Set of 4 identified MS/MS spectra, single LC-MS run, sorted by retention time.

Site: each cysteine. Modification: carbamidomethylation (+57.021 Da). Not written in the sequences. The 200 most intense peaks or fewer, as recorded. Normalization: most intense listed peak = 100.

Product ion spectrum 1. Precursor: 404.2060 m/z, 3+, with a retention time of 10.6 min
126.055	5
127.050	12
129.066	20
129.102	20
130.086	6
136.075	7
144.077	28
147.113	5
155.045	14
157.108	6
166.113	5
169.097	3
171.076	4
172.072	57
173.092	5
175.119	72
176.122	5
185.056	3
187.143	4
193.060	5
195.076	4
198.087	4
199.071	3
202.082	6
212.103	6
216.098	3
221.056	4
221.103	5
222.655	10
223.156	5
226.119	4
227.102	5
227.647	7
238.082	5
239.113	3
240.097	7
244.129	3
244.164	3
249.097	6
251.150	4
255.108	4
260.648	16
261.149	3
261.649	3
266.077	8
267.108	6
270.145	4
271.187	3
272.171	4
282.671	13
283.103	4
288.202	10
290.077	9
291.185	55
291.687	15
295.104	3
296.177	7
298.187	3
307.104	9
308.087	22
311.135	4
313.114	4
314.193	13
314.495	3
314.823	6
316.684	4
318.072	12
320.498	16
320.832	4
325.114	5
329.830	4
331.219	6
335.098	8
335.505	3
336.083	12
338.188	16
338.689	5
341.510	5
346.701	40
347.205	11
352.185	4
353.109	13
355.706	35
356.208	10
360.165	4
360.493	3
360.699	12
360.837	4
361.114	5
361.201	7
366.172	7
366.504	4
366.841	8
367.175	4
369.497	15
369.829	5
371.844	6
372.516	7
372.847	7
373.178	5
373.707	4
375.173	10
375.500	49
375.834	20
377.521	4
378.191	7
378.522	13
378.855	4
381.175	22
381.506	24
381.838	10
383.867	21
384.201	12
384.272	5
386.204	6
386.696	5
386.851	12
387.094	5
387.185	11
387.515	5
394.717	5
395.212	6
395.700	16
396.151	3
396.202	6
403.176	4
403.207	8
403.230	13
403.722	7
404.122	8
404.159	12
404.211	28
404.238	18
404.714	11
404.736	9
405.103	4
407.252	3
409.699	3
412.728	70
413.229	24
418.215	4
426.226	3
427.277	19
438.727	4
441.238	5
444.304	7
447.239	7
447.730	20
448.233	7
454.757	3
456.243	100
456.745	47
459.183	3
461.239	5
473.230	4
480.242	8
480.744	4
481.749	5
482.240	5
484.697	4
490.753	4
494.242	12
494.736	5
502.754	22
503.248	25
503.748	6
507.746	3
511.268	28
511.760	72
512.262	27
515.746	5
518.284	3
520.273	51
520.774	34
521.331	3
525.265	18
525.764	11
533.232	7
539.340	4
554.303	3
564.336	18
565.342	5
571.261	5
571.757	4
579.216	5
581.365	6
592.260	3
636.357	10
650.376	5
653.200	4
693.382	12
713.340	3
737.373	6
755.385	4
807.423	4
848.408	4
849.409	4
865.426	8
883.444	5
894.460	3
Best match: (carb)-QQSNEHLRR
Estimated confidence: confident
Lower-ranked matches: n/a
Observed mass: 1209.596 Da
What each peak is:
* 144.077 = a1
* 157.108 = y1-H2O
* 166.113 = y2^2
* 172.072 = b1
* 175.119 = y1
* 176.122 = y1 M+1
* 198.087 = internal QS-H2O
* 202.082 = internal SN
* 216.098 = internal QS
* 222.655 = y3^2
* 223.156 = internal HL-CO
* 239.113 = internal EH-CO
* 249.097 = internal EH-H2O
* 251.150 = internal HL
* 267.108 = internal EH
* 282.671 = y4-NH3^2
* 283.103 = b2-NH3
* 291.185 = y4^2
* 291.687 = y4^2 M+1
* 314.193 = y2-NH3
* 331.219 = y2
* 346.701 = y5-H2O^2
* 347.205 = y5-H2O^2 M+1
* 355.706 = y5^2
* 356.208 = y5^2 M+1
* 407.252 = internal HLR
* 412.728 = y6^2
* 413.229 = y6^2 M+1
* 427.277 = y3-NH3
* 444.304 = y3
* 447.239 = y7-H2O^2
* 447.730 = y7-NH3^2
* 448.233 = y7-NH3^2 M+1
* 456.243 = y7^2
* 456.745 = y7^2 M+1
* 459.183 = internal QSNE
* 511.268 = y8-H2O^2
* 511.760 = y8-NH3^2
* 512.262 = y8-NH3^2 M+1
* 520.273 = y8^2
* 520.774 = y8^2 M+1
* 564.336 = y4-NH3
* 565.342 = y4-NH3 M+1
* 581.365 = y4
* 693.382 = y5-NH3
* 807.423 = y6-NH3
* 894.460 = y7-NH3

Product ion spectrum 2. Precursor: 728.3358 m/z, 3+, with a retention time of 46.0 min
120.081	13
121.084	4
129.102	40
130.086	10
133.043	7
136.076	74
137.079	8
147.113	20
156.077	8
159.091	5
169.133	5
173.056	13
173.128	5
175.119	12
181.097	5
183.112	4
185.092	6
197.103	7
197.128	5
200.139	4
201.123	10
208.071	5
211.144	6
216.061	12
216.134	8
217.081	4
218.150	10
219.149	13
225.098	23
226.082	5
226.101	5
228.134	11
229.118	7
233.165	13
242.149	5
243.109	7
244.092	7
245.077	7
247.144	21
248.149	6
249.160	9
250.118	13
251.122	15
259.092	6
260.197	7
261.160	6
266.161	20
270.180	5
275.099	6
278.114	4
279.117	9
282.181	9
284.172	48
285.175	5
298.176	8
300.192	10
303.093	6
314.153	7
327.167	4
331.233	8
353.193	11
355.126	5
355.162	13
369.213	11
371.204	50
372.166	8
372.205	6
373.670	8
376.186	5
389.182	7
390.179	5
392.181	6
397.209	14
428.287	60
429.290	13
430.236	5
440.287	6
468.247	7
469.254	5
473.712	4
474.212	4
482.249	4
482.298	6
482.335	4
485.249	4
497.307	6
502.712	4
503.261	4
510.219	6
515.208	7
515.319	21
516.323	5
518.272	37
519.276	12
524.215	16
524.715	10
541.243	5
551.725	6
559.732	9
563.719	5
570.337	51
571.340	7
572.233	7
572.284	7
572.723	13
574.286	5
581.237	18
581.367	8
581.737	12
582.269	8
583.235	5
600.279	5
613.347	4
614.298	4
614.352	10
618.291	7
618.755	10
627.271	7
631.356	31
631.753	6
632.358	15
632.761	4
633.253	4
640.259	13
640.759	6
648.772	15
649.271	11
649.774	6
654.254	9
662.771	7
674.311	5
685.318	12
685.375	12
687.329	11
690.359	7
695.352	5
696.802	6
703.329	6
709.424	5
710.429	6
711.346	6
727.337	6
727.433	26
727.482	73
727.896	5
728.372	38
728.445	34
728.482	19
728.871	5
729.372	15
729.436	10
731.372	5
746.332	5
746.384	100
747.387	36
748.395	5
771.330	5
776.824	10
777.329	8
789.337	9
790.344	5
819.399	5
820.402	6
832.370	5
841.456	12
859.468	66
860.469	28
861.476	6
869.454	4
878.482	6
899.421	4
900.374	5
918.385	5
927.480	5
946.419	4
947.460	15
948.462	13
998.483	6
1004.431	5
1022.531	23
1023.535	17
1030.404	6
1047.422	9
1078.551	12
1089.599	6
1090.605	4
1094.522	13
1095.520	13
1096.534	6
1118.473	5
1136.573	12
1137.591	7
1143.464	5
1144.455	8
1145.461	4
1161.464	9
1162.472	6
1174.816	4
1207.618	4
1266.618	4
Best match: (carb)-GDSKKDDEENYLDLFSHK
Estimated confidence: confident
Lower-ranked matches: n/a
Observed mass: 2181.986 Da
What each peak is:
* 120.081 = imm. F
* 129.102 = y1-H2O
* 130.086 = y1-NH3
* 136.076 = imm. Y
* 137.079 = imm. Y M+1
* 147.113 = y1
* 197.103 = internal SH-CO
* 201.123 = internal LD-CO
* 216.061 = b2
* 216.134 = internal SK
* 217.081 = internal DE-CO
* 225.098 = internal SH
* 226.082 = internal EN-H2O
* 226.101 = internal SH M+1
* 229.118 = internal LD
* 233.165 = internal LF-CO
* 244.092 = internal EN
* 245.077 = internal DE
* 250.118 = internal NY-CO
* 259.092 = internal EE
* 261.160 = internal LF
* 266.161 = y2-H2O
* 275.099 = a3
* 278.114 = internal NY
* 284.172 = y2
* 285.175 = y2 M+1
* 303.093 = b3
* 353.193 = y3-H2O
* 371.204 = y3
* 372.166 = internal FSH
* 372.205 = y3 M+1
* 376.186 = internal DLF
* 392.181 = internal YLD
* 430.236 = y7^2
* 485.249 = internal LFSH
* 503.261 = y8-NH3^2
* 515.208 = b9-H2O^2
* 518.272 = y4
* 519.276 = y4 M+1
* 524.215 = b9^2
* 524.715 = b9^2 M+1
* 572.233 = b10-H2O^2
* 572.723 = b10-NH3^2
* 581.237 = b10^2
* 581.737 = b10^2 M+1
* 613.347 = y5-H2O
* 631.356 = y5
* 632.358 = y5 M+1
* 654.254 = b11-NH3^2
* 662.771 = b11^2
* 674.311 = b6
* 746.384 = y6
* 747.387 = y6 M+1
* 748.395 = y6 M+2
* 771.330 = b7-H2O
* 776.824 = b13^2
* 777.329 = b13^2 M+1
* 789.337 = b7
* 790.344 = b7 M+1
* 841.456 = y7-H2O
* 859.468 = y7
* 860.469 = y7 M+1
* 861.476 = y7 M+2
* 900.374 = b8-H2O
* 918.385 = b8
* 1022.531 = y8
* 1023.535 = y8 M+1
* 1030.404 = b9-NH3
* 1047.422 = b9
* 1136.573 = y9
* 1143.464 = b10-H2O
* 1161.464 = b10
* 1162.472 = b10 M+1

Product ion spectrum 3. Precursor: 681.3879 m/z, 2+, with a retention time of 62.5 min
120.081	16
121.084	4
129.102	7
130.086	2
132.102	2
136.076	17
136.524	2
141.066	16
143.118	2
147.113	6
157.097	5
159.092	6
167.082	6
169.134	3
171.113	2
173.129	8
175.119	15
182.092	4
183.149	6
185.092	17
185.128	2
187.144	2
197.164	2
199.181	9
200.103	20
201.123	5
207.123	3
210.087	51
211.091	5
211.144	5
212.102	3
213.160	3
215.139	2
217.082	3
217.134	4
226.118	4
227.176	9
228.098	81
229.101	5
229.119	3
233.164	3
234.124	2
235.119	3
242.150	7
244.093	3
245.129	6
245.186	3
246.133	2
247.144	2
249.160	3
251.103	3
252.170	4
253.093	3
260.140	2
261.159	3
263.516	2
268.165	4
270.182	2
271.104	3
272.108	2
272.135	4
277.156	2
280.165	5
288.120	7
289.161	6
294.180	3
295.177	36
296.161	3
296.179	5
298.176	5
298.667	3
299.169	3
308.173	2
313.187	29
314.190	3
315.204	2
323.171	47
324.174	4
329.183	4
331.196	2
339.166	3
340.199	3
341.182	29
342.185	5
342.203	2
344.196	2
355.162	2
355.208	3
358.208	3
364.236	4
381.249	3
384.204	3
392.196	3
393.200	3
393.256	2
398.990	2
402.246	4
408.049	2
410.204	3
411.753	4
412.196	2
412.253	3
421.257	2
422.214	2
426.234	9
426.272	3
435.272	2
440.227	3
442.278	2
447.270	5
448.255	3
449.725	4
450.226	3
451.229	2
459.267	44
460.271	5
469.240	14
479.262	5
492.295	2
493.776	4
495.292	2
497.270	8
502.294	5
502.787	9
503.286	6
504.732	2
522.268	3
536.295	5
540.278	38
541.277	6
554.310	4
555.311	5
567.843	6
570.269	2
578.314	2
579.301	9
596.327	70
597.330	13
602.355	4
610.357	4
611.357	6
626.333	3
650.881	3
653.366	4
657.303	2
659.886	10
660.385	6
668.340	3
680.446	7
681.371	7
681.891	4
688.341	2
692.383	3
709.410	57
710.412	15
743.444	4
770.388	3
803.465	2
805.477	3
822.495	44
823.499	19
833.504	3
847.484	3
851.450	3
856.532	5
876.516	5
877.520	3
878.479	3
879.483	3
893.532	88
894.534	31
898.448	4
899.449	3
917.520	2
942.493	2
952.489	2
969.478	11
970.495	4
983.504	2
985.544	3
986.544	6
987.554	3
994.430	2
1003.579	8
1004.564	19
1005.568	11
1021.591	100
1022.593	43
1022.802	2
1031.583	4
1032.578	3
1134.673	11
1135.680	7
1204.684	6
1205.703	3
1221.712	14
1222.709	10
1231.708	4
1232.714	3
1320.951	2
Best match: (carb)-PSIQALIHGLNR
Estimated confidence: confident
Lower-ranked matches: n/a
Observed mass: 1360.761 Da
What each peak is:
* 141.066 = b1
* 143.118 = internal GL-CO
* 171.113 = internal GL
* 173.129 = internal SI-CO
* 175.119 = y1
* 185.128 = internal AL
* 199.181 = internal LI-CO
* 200.103 = a2
* 201.123 = internal SI
* 210.087 = b2-H2O
* 211.091 = b2-H2O M+1
* 227.176 = internal LI
* 228.098 = b2
* 229.101 = b2 M+1
* 242.150 = internal IQ
* 272.135 = y2-NH3
* 289.161 = y2
* 308.173 = internal IHG
* 313.187 = a3
* 314.190 = a3 M+1
* 323.171 = b3-H2O
* 324.174 = b3-H2O M+1
* 329.183 = internal SIQ
* 341.182 = b3
* 342.185 = b3 M+1
* 355.208 = y6^2
* 364.236 = internal LIH
* 402.246 = y3
* 411.753 = y7^2
* 412.253 = y7^2 M+1
* 421.257 = internal LIHG
* 422.214 = internal HGLN
* 426.272 = internal IQAL
* 435.272 = internal ALIH
* 447.270 = y8^2
* 459.267 = y4
* 460.271 = y4 M+1
* 469.240 = b4
* 502.787 = y9-NH3^2
* 503.286 = y9-NH3^2 M+1
* 522.268 = b5-H2O
* 540.278 = b5
* 541.277 = b5 M+1
* 567.843 = y10^2
* 579.301 = y5-NH3
* 596.327 = y5
* 597.330 = y5 M+1
* 602.355 = y11-H2O^2
* 611.357 = y11^2
* 653.366 = b6
* 692.383 = y6-NH3
* 709.410 = y6
* 710.412 = y6 M+1
* 822.495 = y7
* 823.499 = y7 M+1
* 893.532 = y8
* 894.534 = y8 M+1
* 1004.564 = y9-NH3
* 1005.568 = y9-NH3 M+1
* 1021.591 = y9
* 1022.593 = y9 M+1
* 1134.673 = y10
* 1135.680 = y10 M+1
* 1204.684 = y11-NH3
* 1221.712 = y11
* 1222.709 = y11 M+1

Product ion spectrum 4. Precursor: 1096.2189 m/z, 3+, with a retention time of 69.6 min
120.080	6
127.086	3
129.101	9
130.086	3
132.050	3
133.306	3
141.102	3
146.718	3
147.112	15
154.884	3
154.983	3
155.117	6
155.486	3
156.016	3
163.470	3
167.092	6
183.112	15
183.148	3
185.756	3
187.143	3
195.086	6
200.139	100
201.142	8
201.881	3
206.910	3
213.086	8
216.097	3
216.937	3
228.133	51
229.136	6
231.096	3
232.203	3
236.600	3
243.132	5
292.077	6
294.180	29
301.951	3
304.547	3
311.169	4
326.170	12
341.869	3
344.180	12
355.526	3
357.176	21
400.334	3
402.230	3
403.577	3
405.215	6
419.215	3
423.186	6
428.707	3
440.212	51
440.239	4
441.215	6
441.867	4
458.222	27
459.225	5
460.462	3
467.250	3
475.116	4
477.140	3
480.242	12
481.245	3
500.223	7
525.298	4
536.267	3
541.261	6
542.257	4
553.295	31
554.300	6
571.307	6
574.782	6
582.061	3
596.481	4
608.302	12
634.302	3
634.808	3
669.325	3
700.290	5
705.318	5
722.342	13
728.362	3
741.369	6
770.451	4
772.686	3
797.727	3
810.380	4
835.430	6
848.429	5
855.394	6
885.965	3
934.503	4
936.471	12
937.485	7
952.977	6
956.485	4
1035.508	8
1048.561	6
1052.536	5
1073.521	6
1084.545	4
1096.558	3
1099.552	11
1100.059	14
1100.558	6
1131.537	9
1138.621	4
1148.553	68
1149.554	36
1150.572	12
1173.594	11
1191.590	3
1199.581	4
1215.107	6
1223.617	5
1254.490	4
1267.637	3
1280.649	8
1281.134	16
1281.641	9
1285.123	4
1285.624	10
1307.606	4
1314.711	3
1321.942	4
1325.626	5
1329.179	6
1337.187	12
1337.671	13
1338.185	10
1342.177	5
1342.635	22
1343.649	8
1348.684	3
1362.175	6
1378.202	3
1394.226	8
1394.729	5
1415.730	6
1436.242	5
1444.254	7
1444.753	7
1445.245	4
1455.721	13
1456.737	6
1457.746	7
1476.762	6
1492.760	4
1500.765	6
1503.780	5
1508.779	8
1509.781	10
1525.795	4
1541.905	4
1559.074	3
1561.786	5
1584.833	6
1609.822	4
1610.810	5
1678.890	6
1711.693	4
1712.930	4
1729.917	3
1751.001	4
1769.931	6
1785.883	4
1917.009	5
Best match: NIETIINTFHQYSVK(carb)LGHPDTLNQGEFK
Estimated confidence: confident
Lower-ranked matches: n/a
Observed mass: 3285.635 Da
What each peak is:
* 120.080 = imm. F
* 129.101 = y1-H2O
* 130.086 = y1-NH3
* 147.112 = y1
* 167.092 = internal GH-CO
* 195.086 = internal GH
* 200.139 = a2
* 201.142 = a2 M+1
* 213.086 = internal PD
* 216.097 = internal NT
* 228.133 = b2
* 229.136 = b2 M+1
* 231.096 = internal ET
* 243.132 = internal IE
* 294.180 = y2
* 326.170 = internal IET-H2O
* 344.180 = internal IET
* 357.176 = b3
* 405.215 = y3-H2O
* 440.212 = b4-H2O
* 441.215 = b4-H2O M+1
* 458.222 = b4
* 459.225 = b4 M+1
* 480.242 = y4
* 481.245 = y4 M+1
* 500.223 = internal NTFH
* 541.261 = internal PDTLN
* 553.295 = b5-H2O
* 554.300 = b5-H2O M+1
* 571.307 = b5
* 574.782 = y10^2
* 608.302 = y5
* 634.302 = y11-H2O^2
* 634.808 = y11-H2O^2 M+1
* 705.318 = y6-NH3
* 722.342 = y6
* 728.362 = y13^2
* 835.430 = y7
* 936.471 = y8
* 1052.536 = y18^2
* 1131.537 = y10-NH3
* 1148.553 = y10
* 1149.554 = y10 M+1
* 1285.624 = y11
* 1342.635 = y12
* 1343.649 = y12 M+1
* 1455.721 = y13

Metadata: The specimen is from Homo sapiens. Sample details: clinical group: histologically normal; time: adult; material: monocytes; extract: basic reversed-phase peptide fractionation; method: basic reversed-phase fractionation, LTQ Orbitrap Elite; fraction: 05. Protein cleavage by trypsin. These are HCD spectra.